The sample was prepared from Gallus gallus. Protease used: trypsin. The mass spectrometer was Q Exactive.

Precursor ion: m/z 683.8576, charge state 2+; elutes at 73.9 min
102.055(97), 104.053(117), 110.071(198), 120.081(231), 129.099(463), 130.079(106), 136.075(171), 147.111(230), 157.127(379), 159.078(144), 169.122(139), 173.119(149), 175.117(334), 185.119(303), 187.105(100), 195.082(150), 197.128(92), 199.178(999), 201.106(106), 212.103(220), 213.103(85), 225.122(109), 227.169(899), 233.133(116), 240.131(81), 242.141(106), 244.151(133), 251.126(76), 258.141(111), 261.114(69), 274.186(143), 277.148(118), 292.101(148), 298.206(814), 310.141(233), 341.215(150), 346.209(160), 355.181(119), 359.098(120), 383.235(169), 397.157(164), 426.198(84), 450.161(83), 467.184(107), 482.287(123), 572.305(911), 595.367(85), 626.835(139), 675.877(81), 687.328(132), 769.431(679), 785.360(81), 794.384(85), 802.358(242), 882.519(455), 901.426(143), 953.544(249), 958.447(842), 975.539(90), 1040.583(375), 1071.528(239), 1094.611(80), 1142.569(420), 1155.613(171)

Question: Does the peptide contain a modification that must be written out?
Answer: Negative.

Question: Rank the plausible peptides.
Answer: NPDSALSSIVHAR
P(correct): 0.99
Close rivals: none

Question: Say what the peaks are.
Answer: {"H immonium": 110.07, "y1": 175.12, "b2": 212.10, "b5-H2O": 467.18, "y4": 482.29, "y5": 595.37, "y12^2": 626.84, "y7": 769.43, "y8": 882.52, "y9": 953.54, "y10": 1040.58, "y11": 1155.61}

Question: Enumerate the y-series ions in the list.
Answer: y1, y4, y5, y7, y8, y9, y10, y11 and y12.

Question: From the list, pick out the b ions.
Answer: b2.

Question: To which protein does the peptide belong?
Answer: Methylosome protein WDR77 (RCJMB04_6k8, Q5ZLD5), residues 261 to 273 (other genes whose proteins hold it: 1).